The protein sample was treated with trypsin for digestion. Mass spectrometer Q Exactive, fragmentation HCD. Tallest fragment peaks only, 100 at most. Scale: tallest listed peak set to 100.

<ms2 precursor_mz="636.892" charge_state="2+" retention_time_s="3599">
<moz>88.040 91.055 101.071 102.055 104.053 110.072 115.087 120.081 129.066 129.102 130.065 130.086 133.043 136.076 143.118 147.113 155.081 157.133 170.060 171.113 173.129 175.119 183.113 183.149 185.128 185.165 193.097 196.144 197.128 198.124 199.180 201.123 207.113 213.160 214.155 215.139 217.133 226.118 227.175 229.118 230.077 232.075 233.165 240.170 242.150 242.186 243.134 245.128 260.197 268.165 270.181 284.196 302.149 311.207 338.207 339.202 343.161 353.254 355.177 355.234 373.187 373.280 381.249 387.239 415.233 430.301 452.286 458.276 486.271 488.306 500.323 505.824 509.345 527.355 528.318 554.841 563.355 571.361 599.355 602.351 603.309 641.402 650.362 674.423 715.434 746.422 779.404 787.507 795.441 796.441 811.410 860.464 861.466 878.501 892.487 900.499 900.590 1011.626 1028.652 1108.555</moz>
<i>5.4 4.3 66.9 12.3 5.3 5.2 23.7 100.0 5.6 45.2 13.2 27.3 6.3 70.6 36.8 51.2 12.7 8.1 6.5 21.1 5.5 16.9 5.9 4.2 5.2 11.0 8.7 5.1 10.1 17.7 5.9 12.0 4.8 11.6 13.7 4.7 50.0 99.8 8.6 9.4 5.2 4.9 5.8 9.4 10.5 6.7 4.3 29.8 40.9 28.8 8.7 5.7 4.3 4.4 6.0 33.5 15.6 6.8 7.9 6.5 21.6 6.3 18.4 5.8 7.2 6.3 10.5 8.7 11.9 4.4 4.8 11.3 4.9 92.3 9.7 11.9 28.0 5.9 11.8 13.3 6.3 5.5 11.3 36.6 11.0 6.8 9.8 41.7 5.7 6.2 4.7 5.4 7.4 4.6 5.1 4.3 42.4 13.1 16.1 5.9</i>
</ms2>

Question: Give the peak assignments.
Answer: {"imm(Q)": 101.071, "imm(F)": 120.081, "y1-H2O": 129.102, "y1-NH3": 130.086, "int GI-CO": 143.118, "y1": 147.113, "int PG": 155.081, "int GI": 171.113, "int PQ-CO": 198.124, "int IL-CO": 199.180, "int QI-CO": 214.155, "a2": 217.133, "int PQ": 226.118, "int IL": 227.175, "int QI": 242.150, "y2-H2O": 242.186, "b2": 245.128, "y2": 260.197, "int PGI": 268.165, "int GIL": 284.196, "int FPG": 302.149, "int PQI": 339.202, "b3-H2O": 355.177, "int QIL": 355.234, "b3": 373.187, "y3": 373.280, "int PGIL": 381.249, "int LFPG": 415.233, "y4": 430.301, "int PQIL": 452.286, "a4": 458.276, "b4": 486.271, "y5": 527.355, "y10-NH3++": 554.841, "y10++": 563.355, "a5": 571.361, "b5": 599.355, "y6": 674.423, "b6": 746.422, "y7": 787.507, "b8": 900.499, "y8": 900.590, "y9-NH3": 1011.626, "y9": 1028.652}

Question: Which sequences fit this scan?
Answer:
- FPQILFPGILK [0.99]